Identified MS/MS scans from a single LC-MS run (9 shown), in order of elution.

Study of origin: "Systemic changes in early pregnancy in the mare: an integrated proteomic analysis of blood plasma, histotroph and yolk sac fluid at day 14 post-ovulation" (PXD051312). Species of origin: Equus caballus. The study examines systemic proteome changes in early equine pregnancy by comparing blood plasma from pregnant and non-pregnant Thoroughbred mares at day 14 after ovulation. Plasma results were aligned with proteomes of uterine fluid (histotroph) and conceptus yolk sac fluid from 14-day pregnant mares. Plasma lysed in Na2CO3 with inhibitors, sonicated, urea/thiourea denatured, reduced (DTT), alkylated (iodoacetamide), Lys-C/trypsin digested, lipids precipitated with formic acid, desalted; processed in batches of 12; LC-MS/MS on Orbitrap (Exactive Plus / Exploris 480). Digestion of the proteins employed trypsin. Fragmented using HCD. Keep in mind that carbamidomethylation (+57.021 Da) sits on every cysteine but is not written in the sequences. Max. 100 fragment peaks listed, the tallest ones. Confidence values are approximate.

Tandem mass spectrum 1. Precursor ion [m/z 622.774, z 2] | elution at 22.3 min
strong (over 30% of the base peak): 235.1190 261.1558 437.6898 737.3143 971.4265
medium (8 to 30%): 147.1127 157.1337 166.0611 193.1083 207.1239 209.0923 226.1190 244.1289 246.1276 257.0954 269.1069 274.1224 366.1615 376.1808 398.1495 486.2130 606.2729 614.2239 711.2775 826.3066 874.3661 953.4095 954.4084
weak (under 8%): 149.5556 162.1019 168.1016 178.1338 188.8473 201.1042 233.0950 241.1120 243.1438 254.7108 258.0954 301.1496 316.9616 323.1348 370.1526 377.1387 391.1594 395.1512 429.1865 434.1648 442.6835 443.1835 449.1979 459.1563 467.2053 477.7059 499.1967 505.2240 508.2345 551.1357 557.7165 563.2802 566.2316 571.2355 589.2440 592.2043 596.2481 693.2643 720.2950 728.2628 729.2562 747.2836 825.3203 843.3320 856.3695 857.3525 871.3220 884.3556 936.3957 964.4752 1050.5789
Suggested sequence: ICPHMTEDNK, 99%
Mods: only the fixed ones
Bonds covered: 9 of 9
Assigned peaks: y1 147.1127, int PH-CO 207.1239, int MT 233.0950, int PH 235.1190, int HM-CO 241.1120, y2-H2O 243.1438, y2-NH3 244.1289, a2 246.1276, y2 261.1558, int HM 269.1069, b2 274.1224, int PHM 366.1615, int HMT 370.1526, y3 376.1808, int CPH 395.1512, y7++ 437.6898, int PHMT 467.2053, y8-NH3++ 477.7059, y8++ 486.2130, int HMTE 499.1967, y4 505.2240, b4 508.2345, y9-NH3++ 557.7165, y9++ 566.2316, y5-NH3 589.2440, int PHMTE 596.2481, y5 606.2729, int PHMTED 711.2775, y6 737.3143, y7-H2O 856.3695, y7-NH3 857.3525, y7 874.3661, y8-H2O 953.4095, y8 971.4265

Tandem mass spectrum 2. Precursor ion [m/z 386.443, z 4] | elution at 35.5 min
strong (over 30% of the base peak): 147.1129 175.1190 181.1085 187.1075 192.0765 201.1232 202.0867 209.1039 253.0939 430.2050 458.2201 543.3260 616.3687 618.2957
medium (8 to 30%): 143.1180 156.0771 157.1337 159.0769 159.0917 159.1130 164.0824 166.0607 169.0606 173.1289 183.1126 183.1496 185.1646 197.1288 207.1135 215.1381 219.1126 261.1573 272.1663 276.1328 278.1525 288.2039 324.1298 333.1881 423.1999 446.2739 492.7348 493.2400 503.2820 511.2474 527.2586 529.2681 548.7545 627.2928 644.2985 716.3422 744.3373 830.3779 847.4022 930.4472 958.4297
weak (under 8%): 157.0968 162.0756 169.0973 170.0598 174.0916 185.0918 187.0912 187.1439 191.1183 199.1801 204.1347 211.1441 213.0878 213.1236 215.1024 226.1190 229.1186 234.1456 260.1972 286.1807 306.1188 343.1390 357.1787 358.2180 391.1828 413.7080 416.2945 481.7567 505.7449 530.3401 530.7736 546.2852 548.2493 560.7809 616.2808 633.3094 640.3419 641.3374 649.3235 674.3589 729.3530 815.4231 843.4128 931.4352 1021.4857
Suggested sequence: VAHDVSARDWQMK, 99%
Mods: none
Bonds covered: 6 of 12
Protein match: Fumarylacetoacetate hydrolase domain containing 2A (FAHD2A, A0A5F5PJB5)
Protein's organism: Equus caballus
Assigned peaks: a2 143.1180, y1 147.1129, imm W 159.0917, y2 278.1525, b4 423.1999, y11+++ 458.2201, y8++ 511.2474, y9++ 560.7809, y10++ 618.2957, b11++ 633.3094, y8 1021.4857

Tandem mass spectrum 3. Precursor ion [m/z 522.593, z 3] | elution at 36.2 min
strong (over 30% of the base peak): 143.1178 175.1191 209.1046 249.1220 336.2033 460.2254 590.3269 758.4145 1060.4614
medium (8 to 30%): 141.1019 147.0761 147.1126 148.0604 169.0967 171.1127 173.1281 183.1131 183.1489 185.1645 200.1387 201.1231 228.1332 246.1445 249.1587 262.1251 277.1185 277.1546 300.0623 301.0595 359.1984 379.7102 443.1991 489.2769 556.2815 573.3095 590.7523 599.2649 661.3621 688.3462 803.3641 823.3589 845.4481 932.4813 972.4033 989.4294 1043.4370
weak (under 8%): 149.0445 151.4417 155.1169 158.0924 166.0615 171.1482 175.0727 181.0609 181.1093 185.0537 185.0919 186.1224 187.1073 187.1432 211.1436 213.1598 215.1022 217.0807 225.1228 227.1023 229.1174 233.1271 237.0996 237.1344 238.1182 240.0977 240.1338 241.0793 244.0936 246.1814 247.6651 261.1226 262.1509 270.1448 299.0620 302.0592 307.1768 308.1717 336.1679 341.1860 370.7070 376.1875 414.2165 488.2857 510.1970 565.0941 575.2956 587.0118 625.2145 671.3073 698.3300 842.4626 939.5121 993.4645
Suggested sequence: AVVVHAGEDDLGRGGN, 99%
Mods: none
Bonds covered: 7 of 15
Protein match: Superoxide dismutase [Cu-Zn] (SOD3, A0A9L0SUY6)
Protein's organism: Equus caballus
Assigned peaks: a2 143.1178, b2 171.1127, int VHA 308.1717, int VVH 336.2033, y5-NH3 443.1991, y5 460.2254, y6-NH3 556.2815, y6 573.3095, y12-NH3++ 590.7523, y12++ 599.2649, y7-NH3 671.3073, y14++ 698.3300, y8 803.3641, y10-NH3 972.4033, y10 989.4294, b10 993.4645, y11-NH3 1043.4370, y11 1060.4614

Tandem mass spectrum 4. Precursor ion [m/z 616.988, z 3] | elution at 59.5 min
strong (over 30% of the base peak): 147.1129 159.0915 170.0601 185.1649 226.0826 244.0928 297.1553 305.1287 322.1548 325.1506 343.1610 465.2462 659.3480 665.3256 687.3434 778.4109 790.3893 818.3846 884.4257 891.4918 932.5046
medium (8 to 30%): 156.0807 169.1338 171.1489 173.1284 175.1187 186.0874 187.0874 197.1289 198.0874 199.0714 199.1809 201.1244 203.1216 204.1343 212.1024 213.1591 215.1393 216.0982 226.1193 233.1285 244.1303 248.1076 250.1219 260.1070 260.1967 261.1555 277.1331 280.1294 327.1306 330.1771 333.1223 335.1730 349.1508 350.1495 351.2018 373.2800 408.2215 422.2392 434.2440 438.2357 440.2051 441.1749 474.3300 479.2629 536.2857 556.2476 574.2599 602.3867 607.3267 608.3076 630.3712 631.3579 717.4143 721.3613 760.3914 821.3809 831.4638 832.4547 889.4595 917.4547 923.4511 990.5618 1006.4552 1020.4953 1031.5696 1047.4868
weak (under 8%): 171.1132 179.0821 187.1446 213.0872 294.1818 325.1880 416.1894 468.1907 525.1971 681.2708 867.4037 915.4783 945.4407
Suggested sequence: SGRDASLMVTNDGATILK, 99%
Mods: none
Bonds covered: 12 of 17
Protein match: T-complex protein 1 subunit beta (CCT2, A0A3Q2GXR2)
Protein's organism: Equus caballus
Assigned peaks: y1 147.1129, y3++ 187.1446, int DGA 244.0928, y2 260.1967, b7-H2O++ 335.1730, y3 373.2800, b4 416.1894, y4 474.3300, b6-H2O 556.2476, b6 574.2599, y6 602.3867, a7 659.3480, b7 687.3434, y7 717.4143, a8 790.3893, b8 818.3846, y8 831.4638, a9 889.4595, y9-NH3 915.4783, b9 917.4547, y9 932.5046, y10 1031.5696

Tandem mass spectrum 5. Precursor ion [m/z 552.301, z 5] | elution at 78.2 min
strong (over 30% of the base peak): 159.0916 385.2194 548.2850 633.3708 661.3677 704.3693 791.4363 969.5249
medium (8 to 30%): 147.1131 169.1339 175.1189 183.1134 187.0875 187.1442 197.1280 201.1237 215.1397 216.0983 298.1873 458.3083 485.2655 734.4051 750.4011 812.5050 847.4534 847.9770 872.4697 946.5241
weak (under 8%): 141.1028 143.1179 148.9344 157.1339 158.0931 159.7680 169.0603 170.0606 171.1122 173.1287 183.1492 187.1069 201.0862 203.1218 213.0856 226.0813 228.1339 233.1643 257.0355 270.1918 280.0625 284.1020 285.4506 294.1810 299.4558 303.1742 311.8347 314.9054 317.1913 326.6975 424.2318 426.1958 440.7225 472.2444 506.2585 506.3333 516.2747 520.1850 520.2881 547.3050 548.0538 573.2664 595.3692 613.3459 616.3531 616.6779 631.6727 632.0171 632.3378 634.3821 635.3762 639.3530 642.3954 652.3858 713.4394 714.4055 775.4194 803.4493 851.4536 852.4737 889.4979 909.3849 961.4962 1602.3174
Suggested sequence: LRDYIWNTLNSGRVVPGYGHAVLR selected as M+1, 99%
Mods: none
Bonds covered: 15 of 23
Assigned peaks: int AV-CO 143.1179, y1-NH3 158.0931, imm W 159.0916, int VP-CO 169.1339, int AV 171.1122, y1 175.1189, int TL-CO 187.1442, int VP 197.1280, int TL 215.1397, int NT 216.0983, int LN 228.1339, b2 270.1918, y5++ 298.1873, y6++ 326.6975, b3 385.2194, b6++ 424.2318, y4 458.3083, b7-H2O++ 472.2444, y9++ 485.2655, a4 520.2881, b4 548.2850, y5 595.3692, a5 633.3708, y6 652.3858, b5 661.3677, y14++ 734.4051, y15++ 791.4363, b6 847.4534, y16++ 847.9770, y8 872.4697, y17-H2O++ 889.4979, y18-H2O++ 946.5241, b7 961.4962, y9 969.5249

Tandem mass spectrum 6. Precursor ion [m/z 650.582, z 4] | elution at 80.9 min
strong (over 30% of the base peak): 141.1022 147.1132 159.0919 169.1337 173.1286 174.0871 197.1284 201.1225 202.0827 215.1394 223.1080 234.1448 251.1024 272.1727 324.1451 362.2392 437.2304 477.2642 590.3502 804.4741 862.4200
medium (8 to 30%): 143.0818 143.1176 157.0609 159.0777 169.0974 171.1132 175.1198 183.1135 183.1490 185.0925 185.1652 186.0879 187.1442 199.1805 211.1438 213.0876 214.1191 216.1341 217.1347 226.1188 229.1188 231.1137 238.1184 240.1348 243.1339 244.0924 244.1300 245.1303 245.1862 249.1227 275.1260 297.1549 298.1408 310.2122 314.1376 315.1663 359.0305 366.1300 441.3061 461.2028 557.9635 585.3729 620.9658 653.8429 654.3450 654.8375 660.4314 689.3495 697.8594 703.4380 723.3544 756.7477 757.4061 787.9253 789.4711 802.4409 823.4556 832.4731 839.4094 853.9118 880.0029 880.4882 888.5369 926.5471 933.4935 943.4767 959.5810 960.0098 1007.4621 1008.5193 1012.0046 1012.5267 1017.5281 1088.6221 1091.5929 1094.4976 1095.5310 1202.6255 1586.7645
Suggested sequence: NSLSYDCIGRLEVGTETIIDKSK selected as M+1, 99%
Mods: only the fixed ones
Bonds covered: 14 of 22
Protein match: Hydroxymethylglutaryl-CoA synthase (HMGCS1, A0A9L0R3B1)
Protein's organism: Equus caballus
Assigned peaks: y1 147.1132, a2 174.0871, b2 202.0827, y2-H2O 216.1341, y2 234.1448, b3-H2O 297.1549, b3-NH3 298.1408, b3 315.1663, y3 362.2392, int SYD 366.1300, y4 477.2642, y5 590.3502, y6 703.4380, y7 804.4741, y15++ 823.4556, y16++ 880.0029, y17++ 960.0098, y18-H2O++ 1008.5193, y18++ 1017.5281, y10 1091.5929

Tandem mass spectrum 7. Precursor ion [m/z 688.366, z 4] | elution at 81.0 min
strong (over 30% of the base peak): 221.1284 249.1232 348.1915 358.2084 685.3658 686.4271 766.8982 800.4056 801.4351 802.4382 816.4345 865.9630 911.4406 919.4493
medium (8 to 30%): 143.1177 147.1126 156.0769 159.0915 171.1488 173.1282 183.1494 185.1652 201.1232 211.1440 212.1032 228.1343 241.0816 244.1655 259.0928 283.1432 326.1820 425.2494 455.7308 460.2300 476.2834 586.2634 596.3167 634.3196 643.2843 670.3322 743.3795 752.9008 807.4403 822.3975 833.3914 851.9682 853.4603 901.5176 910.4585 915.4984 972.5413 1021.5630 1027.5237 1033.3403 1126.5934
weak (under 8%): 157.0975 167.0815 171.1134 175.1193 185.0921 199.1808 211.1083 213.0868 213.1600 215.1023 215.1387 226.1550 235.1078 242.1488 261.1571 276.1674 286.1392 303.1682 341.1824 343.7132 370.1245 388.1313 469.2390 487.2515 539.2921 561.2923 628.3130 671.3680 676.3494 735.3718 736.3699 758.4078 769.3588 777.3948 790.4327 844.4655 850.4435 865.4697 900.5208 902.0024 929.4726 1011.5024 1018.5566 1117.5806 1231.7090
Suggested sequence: EVSTRFRLPPGEYVVVPSTFEPNK selected as M+2, 99%
Mods: none
Bonds covered: 12 of 23
Protein match: Calpain-1 catalytic subunit (CAPN1, A0A9L0T9Z7)
Protein's organism: Equus caballus
Assigned peaks: y1 147.1126, a2 201.1232, b2-H2O 211.1083, y2 261.1571, int PST 286.1392, y3-NH3 341.1824, y3 358.2084, y8++ 460.2300, y4-H2O 469.2390, y4 487.2515, y5 634.3196, b12++ 685.3658, y6 735.3718, y6 13C 736.3699, b13++ 766.8982, b14++ 816.4345, y7 822.3975, b15++ 865.9630, b16++ 915.4984, y8 919.4493, y10 1117.5806

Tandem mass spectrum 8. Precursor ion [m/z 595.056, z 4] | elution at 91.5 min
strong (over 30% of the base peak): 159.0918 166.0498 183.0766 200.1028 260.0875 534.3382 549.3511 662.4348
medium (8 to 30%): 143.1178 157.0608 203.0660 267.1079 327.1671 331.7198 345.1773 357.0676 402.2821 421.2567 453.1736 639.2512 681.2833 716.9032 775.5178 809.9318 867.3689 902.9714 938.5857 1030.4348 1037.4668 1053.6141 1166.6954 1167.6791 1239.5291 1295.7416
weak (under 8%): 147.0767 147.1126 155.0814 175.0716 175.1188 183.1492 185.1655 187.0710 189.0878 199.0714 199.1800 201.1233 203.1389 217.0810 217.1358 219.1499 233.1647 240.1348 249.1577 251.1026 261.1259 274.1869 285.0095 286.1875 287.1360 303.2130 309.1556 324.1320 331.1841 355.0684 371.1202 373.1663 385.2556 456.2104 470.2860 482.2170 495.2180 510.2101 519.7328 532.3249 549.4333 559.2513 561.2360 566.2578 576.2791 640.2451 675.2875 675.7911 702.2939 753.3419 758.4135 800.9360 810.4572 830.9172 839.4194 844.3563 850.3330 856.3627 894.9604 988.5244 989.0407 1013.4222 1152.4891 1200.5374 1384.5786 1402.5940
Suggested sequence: AQSDGIWGEHEIDYILFVRK selected as M+1, 99%
Mods: none
Bonds covered: 15 of 19
Assigned peaks: y1 147.1126, imm W 159.0918, int SD-CO 175.0716, b2-NH3 183.0766, int GE 187.0710, b2 200.1028, int SD 203.0660, int SDG 260.0875, int EH 267.1079, y2-NH3 286.1875, b3 287.1360, y2 303.2130, int GEH 324.1320, y5++ 331.7198, y3-NH3 385.2556, y3 402.2821, int GEHE 453.1736, int HEID 495.2180, int WGEH 510.2101, y4-NH3 532.3249, y4 549.3511, y5 662.4348, y11++ 716.9032, y6 775.5178, y13-H2O++ 800.9360, y13++ 809.9318, y14++ 902.9714, y7 938.5857, y8 1053.6141, y9 1166.6954, y10 1295.7416

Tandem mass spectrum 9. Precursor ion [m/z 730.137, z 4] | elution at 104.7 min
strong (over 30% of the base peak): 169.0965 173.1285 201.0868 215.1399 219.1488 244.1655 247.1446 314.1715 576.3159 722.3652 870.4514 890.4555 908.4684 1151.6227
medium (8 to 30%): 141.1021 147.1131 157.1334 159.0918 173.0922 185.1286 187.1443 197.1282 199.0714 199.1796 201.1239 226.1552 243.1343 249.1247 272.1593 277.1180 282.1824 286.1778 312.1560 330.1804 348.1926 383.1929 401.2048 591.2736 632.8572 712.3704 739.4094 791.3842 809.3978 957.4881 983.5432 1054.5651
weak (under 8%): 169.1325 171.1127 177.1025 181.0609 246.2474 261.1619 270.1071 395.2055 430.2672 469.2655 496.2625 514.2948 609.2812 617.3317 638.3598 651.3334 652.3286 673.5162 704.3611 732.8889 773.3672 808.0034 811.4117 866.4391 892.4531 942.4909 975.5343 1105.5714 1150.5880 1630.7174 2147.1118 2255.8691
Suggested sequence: VFTLAESLGGFESLAELPAIMTHASVPK selected as M+2, 90%
Mods: none
Bonds covered: 13 of 27
Protein match: Cystathionine gamma-lyase (CTH, A0A9L0R180)
Protein's organism: Equus caballus
Assigned peaks: y1 147.1131, a2 219.1488, y2-H2O 226.1552, y2 244.1655, b2 247.1446, int SLA 272.1593, int LPA 282.1824, int TLA 286.1778, int LAE 314.1715, b3-H2O 330.1804, b3 348.1926, int HASV 395.2055, int LAES 401.2048, y4 430.2672, b5-H2O 514.2948, y11++ 576.3159, y12++ 632.8572, y6 638.3598, y14++ 732.8889, y7 739.4094, y8 870.4514, y26+++ 890.4555, y9 983.5432, y10 1054.5651, y11 1151.6227